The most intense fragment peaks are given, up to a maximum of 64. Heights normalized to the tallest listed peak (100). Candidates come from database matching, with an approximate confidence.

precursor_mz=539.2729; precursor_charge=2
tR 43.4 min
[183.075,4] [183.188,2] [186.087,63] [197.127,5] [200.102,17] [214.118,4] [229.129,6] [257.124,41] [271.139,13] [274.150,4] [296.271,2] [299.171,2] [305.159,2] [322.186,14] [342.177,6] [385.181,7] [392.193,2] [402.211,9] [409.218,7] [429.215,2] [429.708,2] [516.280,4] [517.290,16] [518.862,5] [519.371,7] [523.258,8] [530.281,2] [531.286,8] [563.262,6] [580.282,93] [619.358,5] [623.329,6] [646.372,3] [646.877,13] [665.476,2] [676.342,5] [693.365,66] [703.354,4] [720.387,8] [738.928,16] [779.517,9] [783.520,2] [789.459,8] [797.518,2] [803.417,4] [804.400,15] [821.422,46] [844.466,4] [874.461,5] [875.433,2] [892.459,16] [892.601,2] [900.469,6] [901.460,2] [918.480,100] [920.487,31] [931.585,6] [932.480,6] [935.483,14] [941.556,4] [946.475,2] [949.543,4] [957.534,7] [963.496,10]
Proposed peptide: [+43.0058]-AAAQIGNSFR, probability 99%
Modifications: carbamylation on the N-terminus | Molecular formula: C45H72N16O15 | Mass error: -4.7 ppm | Intensity explained: 56% | Bonds covered: 8 of 9 | Observed mass: 1076.531 Da | Residues whose order the peaks leave open: F9-R10
Peak identities:
* 186.087 = b2
* 200.102 = AQ internal
* 229.129 = a3
* 257.124 = b3
* 271.139 = AAQ internal
* 299.171 = QIG internal
* 305.159 = y2-17
* 322.186 = y2
* 385.181 = b4
* 392.193 = y3-17
* 402.211 = y7-18^2
* 409.218 = y3
* 523.258 = y4
* 580.282 = y5
* 676.342 = y6-17
* 693.365 = y6
* 803.417 = y7-18
* 804.400 = y7-17
* 821.422 = y7
* 875.433 = y8-17
* 892.459 = y8
* 946.475 = y9-17
* 963.496 = y9

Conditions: The sample originates from Homo sapiens. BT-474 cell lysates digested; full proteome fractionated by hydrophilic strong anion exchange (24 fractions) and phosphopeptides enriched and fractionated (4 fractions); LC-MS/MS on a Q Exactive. Sample details: strain: BT-474; material: cultured breast cancer cells; extract: full proteome, hydrophilic strong anion exchange fractionation; fraction: 1. The technique used to fragment the peptides was HCD.